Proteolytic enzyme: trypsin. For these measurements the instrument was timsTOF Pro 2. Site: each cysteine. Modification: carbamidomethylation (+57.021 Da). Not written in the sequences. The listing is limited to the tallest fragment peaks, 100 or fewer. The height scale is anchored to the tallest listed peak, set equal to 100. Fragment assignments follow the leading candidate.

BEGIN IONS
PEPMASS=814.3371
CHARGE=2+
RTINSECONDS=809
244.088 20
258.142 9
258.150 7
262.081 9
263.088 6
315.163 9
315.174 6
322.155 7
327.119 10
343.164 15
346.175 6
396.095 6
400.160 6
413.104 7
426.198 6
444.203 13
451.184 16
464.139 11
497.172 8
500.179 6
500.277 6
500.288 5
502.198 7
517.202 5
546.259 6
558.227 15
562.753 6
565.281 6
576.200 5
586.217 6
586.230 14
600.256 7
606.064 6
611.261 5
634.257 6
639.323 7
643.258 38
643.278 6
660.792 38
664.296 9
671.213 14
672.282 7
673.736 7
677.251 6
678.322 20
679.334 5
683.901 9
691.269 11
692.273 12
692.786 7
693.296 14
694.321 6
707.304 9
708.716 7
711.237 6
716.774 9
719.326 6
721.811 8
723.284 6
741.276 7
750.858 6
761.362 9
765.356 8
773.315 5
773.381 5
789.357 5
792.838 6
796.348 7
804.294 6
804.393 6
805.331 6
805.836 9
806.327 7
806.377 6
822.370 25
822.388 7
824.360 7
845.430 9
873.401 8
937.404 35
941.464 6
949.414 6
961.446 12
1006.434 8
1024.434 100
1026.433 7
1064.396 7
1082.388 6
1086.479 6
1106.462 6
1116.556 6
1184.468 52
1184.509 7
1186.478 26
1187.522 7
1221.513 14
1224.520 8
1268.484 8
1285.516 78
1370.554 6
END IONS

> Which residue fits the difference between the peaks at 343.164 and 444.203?
The gap equals 101.039 and corresponds to threonine (T), which has a residue mass of 101.048.

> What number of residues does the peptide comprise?
15 residues.

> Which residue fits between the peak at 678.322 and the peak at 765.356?
Gap: 87.034 | Match: serine (S) | Residue mass: 87.032

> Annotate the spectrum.
244.088 (b3) | 258.142 (int. GVT) | 322.155 (y2) | 343.164 (b4) | 426.198 (b5-H2O) | 444.203 (b5) | 586.230 (b6-H2O) | 611.261 (y11-CH4SO++) | 634.257 (y11-H2O++) | 643.258 (y11++) | 660.792 (y12-CH4SO++) | 678.322 (y5) | 691.269 (b7) | 692.786 (y12++) | 765.356 (y6) | 805.331 (prec-H2O++) | 805.836 (prec-NH3++) | 822.370 (y7) | 873.401 (y8-CH4SO) | 937.404 (y8) | 1006.434 (y9-H2O) | 1024.434 (y9) | 1064.396 (b11) | 1184.468 (y10) | 1221.513 (y11-CH4SO) | 1268.484 (y11-NH3) | 1285.516 (y11)

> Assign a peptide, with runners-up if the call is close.
DAGVTCSDGSNLEM(ox)R
Confidence: 0.99

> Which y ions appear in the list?
y2, y5, y6, y7, y8, y9, y10, y11 and y12.

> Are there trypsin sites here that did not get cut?
None present.

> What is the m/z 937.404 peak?
For m/z 937.404, the assignment is y8: the last 8 residues (DGSNLEMR), charge 1+.